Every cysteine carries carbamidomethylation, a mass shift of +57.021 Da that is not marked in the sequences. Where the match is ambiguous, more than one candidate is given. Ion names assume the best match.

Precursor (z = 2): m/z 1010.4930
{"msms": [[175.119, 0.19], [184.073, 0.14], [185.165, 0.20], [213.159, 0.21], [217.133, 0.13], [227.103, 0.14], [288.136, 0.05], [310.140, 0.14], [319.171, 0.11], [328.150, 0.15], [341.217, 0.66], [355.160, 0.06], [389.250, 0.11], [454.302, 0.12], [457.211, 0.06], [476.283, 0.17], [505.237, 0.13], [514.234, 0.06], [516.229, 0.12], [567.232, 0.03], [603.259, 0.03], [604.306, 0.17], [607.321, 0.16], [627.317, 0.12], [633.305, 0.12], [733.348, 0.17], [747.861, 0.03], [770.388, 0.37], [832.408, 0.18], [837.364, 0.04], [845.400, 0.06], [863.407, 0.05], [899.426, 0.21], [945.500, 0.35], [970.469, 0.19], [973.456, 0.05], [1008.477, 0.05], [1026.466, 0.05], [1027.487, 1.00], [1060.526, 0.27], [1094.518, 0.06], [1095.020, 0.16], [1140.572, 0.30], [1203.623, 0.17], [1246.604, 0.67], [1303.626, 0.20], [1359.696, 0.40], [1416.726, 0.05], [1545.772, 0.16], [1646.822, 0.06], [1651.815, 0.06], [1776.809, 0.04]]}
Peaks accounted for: y1 = 175.12; a2 = 217.13; internal PET-18 = 310.14; y3 = 319.17; internal PET = 328.15; b4-18 = 457.21; y5 = 505.24; internal PETW = 514.23; y6 = 604.31; internal PETWI = 627.32; y7 = 733.35; y8 = 832.41; y9 = 945.50; y10 = 1060.53; y11 = 1246.60; y12 = 1359.70; y13 = 1545.77; y14 = 1646.82
Sequences that fit:
* FPETWIWDLVEVGESGR - 99%
Mods: none | Molecular formula: C94H134N22O28 | Precursor error: -1.2 ppm | Matched intensity: 39% | Protein match: Alpha-2-macroglobulin (LOC106580921, A0A1S3NRT6) | Position in protein: 751-767

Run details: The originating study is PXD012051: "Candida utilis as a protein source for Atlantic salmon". The sample was obtained from Salmo salar. Conditions of this sample: material: blood plasma. Proteins were digested with trypsin. For these measurements the instrument was Q Exactive.